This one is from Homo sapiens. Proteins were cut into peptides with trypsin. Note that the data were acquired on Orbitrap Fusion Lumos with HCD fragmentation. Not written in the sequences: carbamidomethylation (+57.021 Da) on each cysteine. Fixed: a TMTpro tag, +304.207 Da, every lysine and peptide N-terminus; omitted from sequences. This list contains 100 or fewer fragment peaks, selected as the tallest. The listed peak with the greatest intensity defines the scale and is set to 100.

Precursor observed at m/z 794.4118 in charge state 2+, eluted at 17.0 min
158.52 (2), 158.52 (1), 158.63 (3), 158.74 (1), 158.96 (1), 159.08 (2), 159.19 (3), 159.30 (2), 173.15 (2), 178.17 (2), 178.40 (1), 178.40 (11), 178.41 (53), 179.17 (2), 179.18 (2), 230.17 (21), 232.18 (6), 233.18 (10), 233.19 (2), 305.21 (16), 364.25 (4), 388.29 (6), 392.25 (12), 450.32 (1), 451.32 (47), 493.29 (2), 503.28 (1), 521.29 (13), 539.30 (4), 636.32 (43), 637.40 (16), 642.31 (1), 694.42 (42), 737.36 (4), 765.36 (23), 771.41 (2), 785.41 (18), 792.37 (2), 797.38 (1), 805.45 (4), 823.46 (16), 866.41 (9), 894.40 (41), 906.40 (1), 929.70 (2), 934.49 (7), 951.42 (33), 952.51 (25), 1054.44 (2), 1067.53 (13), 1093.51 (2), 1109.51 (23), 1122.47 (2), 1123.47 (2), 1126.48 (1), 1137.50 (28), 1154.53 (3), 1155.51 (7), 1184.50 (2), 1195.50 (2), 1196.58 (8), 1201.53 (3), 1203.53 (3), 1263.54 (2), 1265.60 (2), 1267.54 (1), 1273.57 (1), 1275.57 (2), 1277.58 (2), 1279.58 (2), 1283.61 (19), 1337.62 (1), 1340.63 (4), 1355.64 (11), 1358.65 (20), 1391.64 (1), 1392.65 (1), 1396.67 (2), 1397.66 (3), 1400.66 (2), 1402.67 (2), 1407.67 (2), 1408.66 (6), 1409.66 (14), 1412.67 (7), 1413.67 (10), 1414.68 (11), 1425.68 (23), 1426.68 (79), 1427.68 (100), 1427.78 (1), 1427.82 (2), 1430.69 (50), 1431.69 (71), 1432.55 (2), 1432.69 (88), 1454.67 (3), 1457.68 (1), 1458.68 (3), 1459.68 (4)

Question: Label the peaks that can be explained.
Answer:
451.32: y1
636.32: b3
694.42: y3
894.40: b5
951.42: b6
1137.50: b7
952.51: y5
1109.51: a7
765.36: b4
785.41: parent-18^2
305.21: intact tag
637.40: y2
823.46: y4
1067.53: y6
521.29: b2
392.25: b1
866.41: a5
1196.58: y7
934.49: y5-18
737.36: a4
805.45: y4-18
364.25: a1
493.29: a2
503.28: b2-18

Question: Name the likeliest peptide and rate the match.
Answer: SEDEEGWK
Estimated confidence: 99%

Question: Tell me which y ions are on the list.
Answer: y1, y2, y3, y4, y5, y6 and y7.

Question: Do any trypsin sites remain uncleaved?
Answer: Missed sites: 0.